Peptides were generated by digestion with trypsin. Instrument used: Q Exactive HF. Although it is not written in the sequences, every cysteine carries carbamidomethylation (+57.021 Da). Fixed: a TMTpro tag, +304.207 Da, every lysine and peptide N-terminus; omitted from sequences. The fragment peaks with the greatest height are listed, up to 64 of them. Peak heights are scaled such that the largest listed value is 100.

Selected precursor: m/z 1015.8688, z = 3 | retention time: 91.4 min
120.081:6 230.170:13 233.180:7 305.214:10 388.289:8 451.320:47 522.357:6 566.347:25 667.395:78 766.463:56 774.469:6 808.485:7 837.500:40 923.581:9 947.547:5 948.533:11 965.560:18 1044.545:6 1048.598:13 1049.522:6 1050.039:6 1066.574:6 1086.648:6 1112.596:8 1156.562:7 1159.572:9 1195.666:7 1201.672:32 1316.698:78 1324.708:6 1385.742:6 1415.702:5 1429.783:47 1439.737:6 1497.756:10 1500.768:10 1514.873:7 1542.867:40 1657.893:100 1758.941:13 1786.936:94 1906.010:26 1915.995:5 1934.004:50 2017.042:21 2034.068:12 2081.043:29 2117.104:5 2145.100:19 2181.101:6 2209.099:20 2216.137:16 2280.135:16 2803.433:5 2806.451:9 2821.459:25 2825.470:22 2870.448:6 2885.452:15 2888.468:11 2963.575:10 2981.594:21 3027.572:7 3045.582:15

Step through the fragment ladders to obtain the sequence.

The precursor at m/z 1015.8688 with charge 3+ has a neutral mass of 3044.585 Da.

y series (read from the C-terminus; start 19.018, water plus a proton):
y1 451.320: +432.302 = K(+304.21)
y2 566.347: +115.027 = D
y3 667.395: +101.048 = T
y4 766.463: +99.068 = V
y5 837.500: +71.037 = A
y6 965.560: +128.060 = Q
y7 1112.596: +147.036 = M(+15.99)
How far from the last y ion to MH+? 1933.00 = an unassigned stretch

The b-ion series, read from the N-terminus, with a start of 1.007 (one proton):
b? 923.581: +922.574 = a gap that may be K(+304.21) + W, after taking off the terminal +304.21 (this step gives no order)
b? 1086.648: +163.067 = Y
b? 1201.672: +115.024 = D
b? 1316.698: +115.026 = D
b? 1429.783: +113.085 = L/I
b? 1542.867: +113.084 = L/I
b? 1657.893: +115.026 = D
b? 1786.936: +129.043 = E
b? 1934.004: +147.068 = F
b? 2081.043: +147.039 = M(+15.99)
b? 2209.099: +128.056 = Q
b? 2280.135: +71.036 = A

What the steps support is {922.574}YDDLLDEFM(+15.99)QAVTDK; they leave the rest open. L = Leu or Ile.

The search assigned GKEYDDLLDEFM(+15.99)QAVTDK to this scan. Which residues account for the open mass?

- (+304.21)-GK(+304.21)E: calculated 922.573, observed 922.574
Whole peptide: calculated 3044.583 Da, measured 3044.585.

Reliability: 0.99
Matched peaks: y1 = 451.32, y2 = 566.35, y3 = 667.40, y4 = 766.46, y5 = 837.50, y6 = 965.56, y7 = 1112.60, b3 = 923.58, b4 = 1086.65, b5 = 1201.67, b6 = 1316.70, b7 = 1429.78, b8 = 1542.87, b9 = 1657.89, b10 = 1786.94, b11 = 1934.00, b12 = 2081.04, b13 = 2209.10, b14 = 2280.14, y6-H2O = 947.55, y6-NH3 = 948.53, y7-CH4SO = 1048.60, y8-CH4SO = 1195.67, y9-CH4SO = 1324.71, y10-CH4SO = 1439.74, b11-H2O = 1916.00, b12-CH4SO = 2017.04, b13-CH4SO = 2145.10, b14-CH4SO = 2216.14, a8 = 1514.87, a10 = 1758.94, a11 = 1906.01, a13 = 2181.10, prec = 3045.58, Imm-F = 120.08, whole tag = 305.21